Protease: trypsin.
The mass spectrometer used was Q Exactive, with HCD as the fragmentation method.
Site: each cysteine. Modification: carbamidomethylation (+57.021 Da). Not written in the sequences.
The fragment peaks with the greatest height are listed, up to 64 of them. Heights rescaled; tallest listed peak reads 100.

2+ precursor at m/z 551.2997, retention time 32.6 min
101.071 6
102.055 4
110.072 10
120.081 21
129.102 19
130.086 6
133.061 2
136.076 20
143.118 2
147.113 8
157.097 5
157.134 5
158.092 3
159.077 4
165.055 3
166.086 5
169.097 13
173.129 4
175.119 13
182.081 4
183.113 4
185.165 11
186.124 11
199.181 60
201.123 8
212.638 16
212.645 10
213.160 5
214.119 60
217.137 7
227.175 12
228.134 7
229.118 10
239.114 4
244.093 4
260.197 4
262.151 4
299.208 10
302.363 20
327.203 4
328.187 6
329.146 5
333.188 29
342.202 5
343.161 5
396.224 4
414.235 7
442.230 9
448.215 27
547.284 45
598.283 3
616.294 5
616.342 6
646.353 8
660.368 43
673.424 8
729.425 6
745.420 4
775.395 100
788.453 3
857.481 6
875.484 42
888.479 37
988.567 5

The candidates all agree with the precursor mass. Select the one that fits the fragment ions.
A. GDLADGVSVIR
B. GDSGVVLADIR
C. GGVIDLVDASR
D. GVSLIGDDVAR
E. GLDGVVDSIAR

Answer C: GGVIDLVDASR. b and y ions matched: 2 for A, 1 for B, 11 for C, 2 for D and 4 for E.

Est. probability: 99%
Assignments:
175.119: y(1)
262.151: y(2)
333.188: y(3)
448.215: y(4)
547.284: y(5)
660.368: y(6)
775.395: y(7)
888.479: y(8)
214.119: b(3)
327.203: b(4)
442.230: b(5)
158.092: y(1)-NH3
186.124: a(3)
299.208: a(4)
414.235: a(5)
129.102: int. GV-CO
157.097: int. GV
159.077: int. AS
185.165: int. VI-CO
201.123: int. ID-CO
213.160: int. VI
229.118: int. ID
328.187: int. VID
342.202: int. IDL